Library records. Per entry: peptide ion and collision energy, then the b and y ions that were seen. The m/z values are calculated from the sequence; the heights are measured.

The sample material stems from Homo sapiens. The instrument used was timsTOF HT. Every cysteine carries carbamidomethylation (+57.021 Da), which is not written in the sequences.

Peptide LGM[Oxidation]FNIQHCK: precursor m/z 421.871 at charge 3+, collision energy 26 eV
307.143:46 y2
318.148:50 b3
400.198:20 y6++
444.202:70 y3
465.217:50 b4
473.732:41 y7++
547.250:38 y8++
572.261:57 y4
575.760:100 y9++
579.260:30 b5
685.345:24 y5
692.344:19 b6
799.388:33 y6
946.456:37 y7
957.461:28 b8

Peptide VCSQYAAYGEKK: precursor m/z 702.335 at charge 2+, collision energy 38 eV
275.208:51 y2
347.138:53 b3
461.272:97 y4
624.335:85 y5
695.372:100 y6
766.409:81 y7
929.473:85 y8
1057.531:44 y9
1144.563:76 y10
1304.594:76 y11

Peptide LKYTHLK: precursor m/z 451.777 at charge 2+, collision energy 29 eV
397.256:64 y3
498.303:39 y4
643.356:31 b5
661.367:100 y5
756.440:92 b6
789.462:30 y6

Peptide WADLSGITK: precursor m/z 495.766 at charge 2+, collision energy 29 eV
248.160:95 y2
258.124:70 b2
373.151:49 b3
418.266:74 y4
505.298:100 y5
618.382:92 y6
733.409:85 y7
743.372:50 b7
804.446:99 y8

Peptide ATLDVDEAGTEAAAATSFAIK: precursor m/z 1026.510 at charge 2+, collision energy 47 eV
260.197:30 y2
401.203:70 b4
500.271:65 b5
565.334:55 y5
615.298:54 b6
666.382:53 y6
737.419:32 y7
744.341:100 b7
808.456:55 y8
815.378:53 b8
879.493:71 y9
950.531:29 y10
973.447:39 b10
1102.490:58 b11
1237.642:44 y13
1308.679:57 y14
1487.686:46 b16
1552.749:27 y16

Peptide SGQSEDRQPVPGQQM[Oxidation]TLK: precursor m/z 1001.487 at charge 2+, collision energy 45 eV
508.280:100 y4
888.381:44 b8
918.471:39 y8
1084.502:53 b10
1114.593:46 y10
1366.635:64 b13

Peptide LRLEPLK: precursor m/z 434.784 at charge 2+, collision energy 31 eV
260.197:5 y2
270.192:16 b2
357.250:17 y3
383.277:17 b3
512.319:100 b4
599.376:7 y5
609.372:13 b5
722.456:15 b6

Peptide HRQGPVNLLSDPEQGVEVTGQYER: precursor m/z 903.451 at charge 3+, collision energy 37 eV
451.751:22 b8++
479.247:42 b4
508.293:36 b9++
551.809:37 b10++
576.300:23 b5
595.283:54 y4
609.323:71 b11++
652.305:31 y5
657.849:64 b12++
675.369:54 b6
722.371:55 b13++
746.357:81 y13++
753.353:81 y6
786.400:41 b14++
852.421:40 y7
864.445:80 b16++
903.929:100 y16++
978.500:69 b18++
981.464:41 y8
1015.580:64 b9
1029.024:38 b19++
1121.564:30 b21++
1137.553:39 y10
1217.639:20 b11
1265.612:30 y11
1286.144:32 y23++
1491.707:47 y13
1606.734:30 y14

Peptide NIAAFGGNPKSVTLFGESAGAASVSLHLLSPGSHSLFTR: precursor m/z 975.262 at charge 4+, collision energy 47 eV
299.171:85 b3
370.208:54 b4
517.277:36 b5
574.298:43 b6
745.363:48 b8
895.957:62 b18++
955.018:36 y18++
990.537:68 y19++
1001.516:68 y9
1098.082:44 y22++
1191.114:100 y24++

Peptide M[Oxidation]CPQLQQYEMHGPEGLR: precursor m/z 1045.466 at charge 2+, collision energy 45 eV
308.073:100 b2
533.185:54 b4
571.320:34 y5
628.341:61 y6
646.269:31 b5
765.400:54 y7
896.441:40 y8
1188.547:32 y10
1519.613:50 b12

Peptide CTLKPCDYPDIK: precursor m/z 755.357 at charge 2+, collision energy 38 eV
260.197:40 y2
262.086:59 b2
375.170:43 b3
472.277:100 y4
503.265:50 b4
635.340:43 y5
875.375:41 b7
910.398:67 y7
1007.450:62 y8
1038.438:38 b8
1135.545:50 y9
1248.629:36 y10
1250.518:57 b10

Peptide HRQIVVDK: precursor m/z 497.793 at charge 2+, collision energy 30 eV
262.140:66 y2
294.167:100 b2
361.208:43 y3
422.226:37 b3
460.277:49 y4
535.310:59 b4
573.361:41 y5
634.378:59 b5
701.419:24 y6
733.447:38 b6
848.474:67 b7
857.520:22 y7

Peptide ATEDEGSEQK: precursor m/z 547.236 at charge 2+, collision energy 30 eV
404.214:59 y3
417.162:100 b4
491.246:79 y4
548.267:64 y5
677.310:37 y6
792.337:44 y7
921.380:47 y8
1022.427:38 y9

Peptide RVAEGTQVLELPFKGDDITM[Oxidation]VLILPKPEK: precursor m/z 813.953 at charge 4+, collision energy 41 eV
251.155:55 y4++
327.214:37 b3
356.224:50 y6++
371.696:40 b7++
373.208:58 y3
421.230:44 b8++
477.772:87 b9++
501.303:53 y4
513.278:36 b5
542.293:22 b10++
592.360:46 y10++
598.356:100 y5
598.835:31 b11++
614.326:27 b6
642.883:48 y11++
711.440:55 y6
742.384:31 b7
813.454:18 b15++
814.452:34 y14++
824.524:60 y7
841.453:48 b8
870.968:25 b16++
928.481:26 b17++
937.608:32 y8
954.537:35 b9
980.545:39 y17++
985.023:40 b18++
1029.071:35 y18++
1035.547:52 b19++
1036.677:38 y9
1083.579:68 b10
1085.613:37 y19++
1109.065:35 b20++
1150.135:38 y20++
1158.599:39 b21++
1196.663:68 b11
1206.677:19 y21++
1215.141:32 b22++
1256.211:36 y22++
1284.760:19 y11